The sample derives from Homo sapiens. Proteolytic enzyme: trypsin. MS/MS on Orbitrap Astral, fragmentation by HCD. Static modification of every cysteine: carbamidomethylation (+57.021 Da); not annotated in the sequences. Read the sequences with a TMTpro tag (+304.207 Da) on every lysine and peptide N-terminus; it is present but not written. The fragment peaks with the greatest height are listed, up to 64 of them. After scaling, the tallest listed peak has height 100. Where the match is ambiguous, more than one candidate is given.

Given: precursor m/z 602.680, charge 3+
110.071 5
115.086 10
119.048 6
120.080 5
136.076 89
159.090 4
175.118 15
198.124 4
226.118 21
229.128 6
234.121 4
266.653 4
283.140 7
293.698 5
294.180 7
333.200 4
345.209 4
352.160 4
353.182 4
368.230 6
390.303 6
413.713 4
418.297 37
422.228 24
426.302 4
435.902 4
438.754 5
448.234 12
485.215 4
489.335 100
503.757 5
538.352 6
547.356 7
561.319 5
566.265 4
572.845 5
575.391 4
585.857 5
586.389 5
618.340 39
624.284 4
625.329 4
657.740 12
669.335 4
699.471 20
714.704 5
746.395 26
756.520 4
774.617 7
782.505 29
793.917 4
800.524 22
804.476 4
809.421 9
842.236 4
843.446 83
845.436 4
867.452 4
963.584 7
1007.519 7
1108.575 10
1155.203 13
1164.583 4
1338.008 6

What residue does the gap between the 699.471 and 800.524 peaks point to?
Gap 101.053: threonine (T), residue mass 101.048.

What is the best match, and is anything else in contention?
- LAPITYPQGLAMAR	99%

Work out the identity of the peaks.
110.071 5 n/a
115.086 10 n/a
119.048 6 n/a
120.080 5 n/a
136.076 89 immonium Y
159.090 4 n/a
175.118 15 y1
198.124 4 internal PQ-CO
226.118 21 internal PQ
229.128 6 y2-NH3
234.121 4 n/a
266.653 4 n/a
283.140 7 internal PQG
293.698 5 n/a
294.180 7 n/a
333.200 4 n/a
345.209 4 n/a
352.160 4 n/a
353.182 4 n/a
368.230 6 n/a
390.303 6 a1
413.713 4 y8-NH3^2+
418.297 37 b1
422.228 24 y8^2+
426.302 4 n/a
435.902 4 n/a
438.754 5 n/a
448.234 12 y4
485.215 4 n/a
489.335 100 b2
503.757 5 y9^2+
538.352 6 n/a
547.356 7 n/a
561.319 5 y5
566.265 4 n/a
572.845 5 n/a
575.391 4 n/a
585.857 5 n/a
586.389 5 b3
618.340 39 y6
624.284 4 n/a
625.329 4 n/a
657.740 12 n/a
669.335 4 n/a
699.471 20 b4
714.704 5 n/a
746.395 26 y7
756.520 4 n/a
774.617 7 n/a
782.505 29 b5-H2O
793.917 4 n/a
800.524 22 b5
804.476 4 n/a
809.421 9 n/a
842.236 4 n/a
843.446 83 y8
845.436 4 n/a
867.452 4 n/a
963.584 7 b6
1007.519 7 n/a
1108.575 10 n/a
1155.203 13 n/a
1164.583 4 n/a
1338.008 6 n/a